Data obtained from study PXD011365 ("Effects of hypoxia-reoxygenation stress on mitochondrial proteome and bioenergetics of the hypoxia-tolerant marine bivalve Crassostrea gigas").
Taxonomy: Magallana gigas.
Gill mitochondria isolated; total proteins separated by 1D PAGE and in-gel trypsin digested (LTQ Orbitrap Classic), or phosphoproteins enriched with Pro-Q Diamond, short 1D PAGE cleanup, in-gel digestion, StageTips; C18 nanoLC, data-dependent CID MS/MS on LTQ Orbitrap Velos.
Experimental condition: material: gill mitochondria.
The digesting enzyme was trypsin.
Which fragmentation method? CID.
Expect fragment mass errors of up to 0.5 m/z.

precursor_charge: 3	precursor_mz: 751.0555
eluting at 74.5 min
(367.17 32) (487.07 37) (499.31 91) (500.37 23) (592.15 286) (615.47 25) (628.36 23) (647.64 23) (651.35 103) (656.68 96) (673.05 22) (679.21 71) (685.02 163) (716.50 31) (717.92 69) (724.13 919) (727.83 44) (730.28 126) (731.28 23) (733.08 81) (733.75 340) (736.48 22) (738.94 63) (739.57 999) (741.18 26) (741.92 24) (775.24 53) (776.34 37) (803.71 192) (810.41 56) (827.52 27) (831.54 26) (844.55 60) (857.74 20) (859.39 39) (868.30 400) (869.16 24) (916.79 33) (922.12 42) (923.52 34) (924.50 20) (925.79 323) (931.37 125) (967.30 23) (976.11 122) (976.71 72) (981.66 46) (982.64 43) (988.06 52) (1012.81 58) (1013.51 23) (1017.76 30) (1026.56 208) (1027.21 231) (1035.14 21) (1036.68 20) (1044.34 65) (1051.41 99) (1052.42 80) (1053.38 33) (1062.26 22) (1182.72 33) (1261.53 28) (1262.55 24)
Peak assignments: 615.47 -> y5, 716.50 -> y6, 844.55 -> y7, 1182.72 -> y10, 592.15 -> y10++, 656.68 -> y11++, 730.28 -> y12++, 803.71 -> y13++, 868.30 -> y14++, 925.79 -> y15++, 976.11 -> y16++, 651.35 -> y16+++, 1026.56 -> y17++, 685.02 -> y17+++, 1062.26 -> y18++, 827.52 -> y7-NH3, 499.31 -> b5-H2O, 1051.41 -> b9-H2O, 931.37 -> b16-H2O++ or b16-NH3++, 500.37 -> b5-H2O isotope, 1052.42 -> b9-H2O isotope
ID: QATTDEM(ox)FEPLKQTIELLK
Confidence: 0.99
Modified residues: oxidation on M7
Theoretical neutral mass: 2250.1454 Da
Cleavages seen: 12 of 18